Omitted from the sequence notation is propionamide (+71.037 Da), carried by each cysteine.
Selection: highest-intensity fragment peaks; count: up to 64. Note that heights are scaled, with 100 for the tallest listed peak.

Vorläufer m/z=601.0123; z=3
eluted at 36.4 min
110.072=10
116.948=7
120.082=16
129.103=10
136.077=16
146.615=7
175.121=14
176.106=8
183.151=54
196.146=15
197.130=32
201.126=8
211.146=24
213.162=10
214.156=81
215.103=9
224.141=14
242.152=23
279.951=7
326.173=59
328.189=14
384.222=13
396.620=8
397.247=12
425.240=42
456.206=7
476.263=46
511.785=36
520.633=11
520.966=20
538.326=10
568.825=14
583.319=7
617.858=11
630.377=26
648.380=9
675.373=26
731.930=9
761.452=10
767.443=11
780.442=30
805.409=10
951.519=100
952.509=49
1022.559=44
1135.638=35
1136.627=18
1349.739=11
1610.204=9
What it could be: {"QLPIDVIAPSHGVIWR": "99%"}
Modified residues: none | Theoretical neutral mass: 1800.0046 Da | Cleavages seen: 9 of 15 | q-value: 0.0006 | Termini: one end was not made by the enzyme
Matched peaks: imm H (110.07), y1 (175.12), int. LP-CO (183.15), int. LP (211.15), int. VI (213.16), a2 (214.16), int. DV (215.10), b2-H2O (224.14), b2 (242.15), int. PID (326.17), int. IDV (328.19), y6 2+ (384.22), int. PIDV (425.24), y8 2+ (476.26), y9 2+ (511.79), y14 3+ (520.63), y14 3+ 13C (520.97), int. PIDVI (538.33), y11 2+ (617.86), y5 (630.38), b6-H2O (648.38), y12 2+ (675.37), b7-H2O (761.45), y6 (767.44), y14 2+ (780.44), y8 (951.52), y9 (1022.56), y10 (1135.64), y12 (1349.74)

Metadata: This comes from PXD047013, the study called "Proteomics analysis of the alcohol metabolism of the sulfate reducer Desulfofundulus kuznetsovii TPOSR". The analysed material came from Desulfofundulus sp. TPOSR. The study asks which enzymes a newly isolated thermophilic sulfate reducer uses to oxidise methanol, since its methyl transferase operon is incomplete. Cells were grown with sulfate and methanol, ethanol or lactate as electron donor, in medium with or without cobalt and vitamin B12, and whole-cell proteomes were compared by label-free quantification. The sample: strain: TPOSR (DSM 110707); genome: GCF_011393055.1; material: cells; treatment: lactate (20 mM) as electron donor; time: mid-exponential phase. The enzyme used for digestion was trypsin. Run on Orbitrap Exploris 480, fragmented with HCD.